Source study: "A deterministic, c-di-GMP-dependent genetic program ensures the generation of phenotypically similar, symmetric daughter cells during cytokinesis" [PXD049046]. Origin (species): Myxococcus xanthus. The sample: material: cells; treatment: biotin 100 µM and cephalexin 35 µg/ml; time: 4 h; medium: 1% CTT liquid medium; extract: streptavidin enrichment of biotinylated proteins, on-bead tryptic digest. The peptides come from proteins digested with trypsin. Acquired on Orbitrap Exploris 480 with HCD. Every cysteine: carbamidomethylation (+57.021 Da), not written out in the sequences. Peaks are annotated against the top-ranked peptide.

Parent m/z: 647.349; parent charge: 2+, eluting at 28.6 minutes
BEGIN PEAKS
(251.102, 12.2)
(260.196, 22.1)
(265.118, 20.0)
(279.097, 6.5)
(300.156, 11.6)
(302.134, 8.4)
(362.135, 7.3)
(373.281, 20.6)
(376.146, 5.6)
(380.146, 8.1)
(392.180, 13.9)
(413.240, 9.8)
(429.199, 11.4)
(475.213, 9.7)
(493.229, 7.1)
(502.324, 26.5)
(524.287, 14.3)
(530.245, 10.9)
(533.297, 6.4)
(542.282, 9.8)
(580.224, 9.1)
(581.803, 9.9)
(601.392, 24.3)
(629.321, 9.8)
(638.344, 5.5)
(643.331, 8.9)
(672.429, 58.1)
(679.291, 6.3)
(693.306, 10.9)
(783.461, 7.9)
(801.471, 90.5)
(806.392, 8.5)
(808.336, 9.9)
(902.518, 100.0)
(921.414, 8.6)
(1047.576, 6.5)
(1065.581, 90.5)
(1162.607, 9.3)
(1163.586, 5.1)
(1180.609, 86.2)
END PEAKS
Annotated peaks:
- 260.196: y2
- 373.281: y3
- 502.324: y4
- 601.392: y5
- 672.429: y6
- 801.471: y7
- 902.518: y8
- 1065.581: y9
- 533.297: y9^2
- 1180.609: y10
- 392.180: b3
- 493.229: b4
- 693.306: b6
- 921.414: b8
- 783.461: y7-H2O
- 1047.576: y9-H2O
- 524.287: y9-H2O^2
- 1162.607: y10-H2O
- 1163.586: y10-NH3
- 581.803: y10-H2O^2
- 638.344: precursor-H2O^2
- 251.102: DY-CO internal
- 265.118: YT internal
- 279.097: DY internal
- 300.156: EAV internal
- 302.134: TEA internal
- 362.135: DYT-H2O internal
- 380.146: DYT internal
- 413.240: AVEI internal
- 429.199: EAVE internal
Interpretation: IDYTEAVEILK
Conf.: 0.99
Molecular formula: C59H96N12O20; Matched intensity: 89%; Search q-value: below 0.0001; Taxon: Myxococcus xanthus; Measured neutral mass: 1292.683 Da